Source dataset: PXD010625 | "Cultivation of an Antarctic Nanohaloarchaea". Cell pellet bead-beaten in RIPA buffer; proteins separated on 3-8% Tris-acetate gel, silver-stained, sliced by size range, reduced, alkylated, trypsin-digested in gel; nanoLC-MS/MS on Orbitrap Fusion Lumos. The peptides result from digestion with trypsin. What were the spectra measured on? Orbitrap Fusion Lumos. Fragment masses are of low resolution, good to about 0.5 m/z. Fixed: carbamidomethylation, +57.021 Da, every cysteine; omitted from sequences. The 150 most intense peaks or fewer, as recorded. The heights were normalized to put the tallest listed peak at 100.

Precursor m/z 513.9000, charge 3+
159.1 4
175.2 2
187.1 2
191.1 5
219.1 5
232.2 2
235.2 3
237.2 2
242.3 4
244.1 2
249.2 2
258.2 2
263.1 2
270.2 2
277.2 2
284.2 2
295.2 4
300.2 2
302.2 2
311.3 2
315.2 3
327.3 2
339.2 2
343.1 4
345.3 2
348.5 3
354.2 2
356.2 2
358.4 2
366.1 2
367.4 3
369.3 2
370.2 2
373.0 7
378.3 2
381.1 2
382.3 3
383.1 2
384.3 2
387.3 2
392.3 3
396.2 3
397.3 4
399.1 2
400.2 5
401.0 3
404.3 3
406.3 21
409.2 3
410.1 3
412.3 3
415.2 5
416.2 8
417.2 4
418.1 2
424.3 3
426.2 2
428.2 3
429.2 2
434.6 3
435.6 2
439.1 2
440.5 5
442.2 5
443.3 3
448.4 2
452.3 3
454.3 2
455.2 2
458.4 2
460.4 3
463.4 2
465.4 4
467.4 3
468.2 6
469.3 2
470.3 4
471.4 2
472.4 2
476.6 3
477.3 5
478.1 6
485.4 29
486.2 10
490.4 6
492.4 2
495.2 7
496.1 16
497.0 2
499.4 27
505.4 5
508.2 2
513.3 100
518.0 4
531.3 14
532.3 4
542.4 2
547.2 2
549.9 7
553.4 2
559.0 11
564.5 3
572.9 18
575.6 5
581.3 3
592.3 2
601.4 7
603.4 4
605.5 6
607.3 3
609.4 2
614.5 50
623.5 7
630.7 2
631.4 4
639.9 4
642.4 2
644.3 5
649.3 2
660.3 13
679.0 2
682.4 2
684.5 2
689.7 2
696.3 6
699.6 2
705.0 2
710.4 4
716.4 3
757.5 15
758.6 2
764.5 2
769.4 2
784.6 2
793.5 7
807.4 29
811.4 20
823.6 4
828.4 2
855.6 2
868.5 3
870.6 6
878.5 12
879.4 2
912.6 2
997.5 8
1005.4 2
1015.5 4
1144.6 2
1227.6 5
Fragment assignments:
295.2: y(2)+ +YL
396.2: y(3)+ +T
258.2: b(2)+ +RT
581.3: b(5)+ +DAH
696.3: b(6)+ +D
811.4: b(7)+ +D
406.3: b(7)++
997.5: b(8)+ +W
499.4: b(8)++
1144.6: b(9)+ +F
572.9: b(9)++
623.5: b(10)++ +T
490.4: b(8)-H2O++
1227.6: b(10)-H2O+
614.5: b(10)-H2O++
159.1: W immonium
Possible identities:
- RTDAHDDWFTYL - confident, 99%
Formula: C70H94N18O22
Calculated mass: 1538.6790 Da
Precursor error: -0.5 ppm
Explained intensity: 23%
Backbone bonds with an ion: 7 of 11
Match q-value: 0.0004
Stretches of unproven order: R1-T2, D3-H5, Y11-L12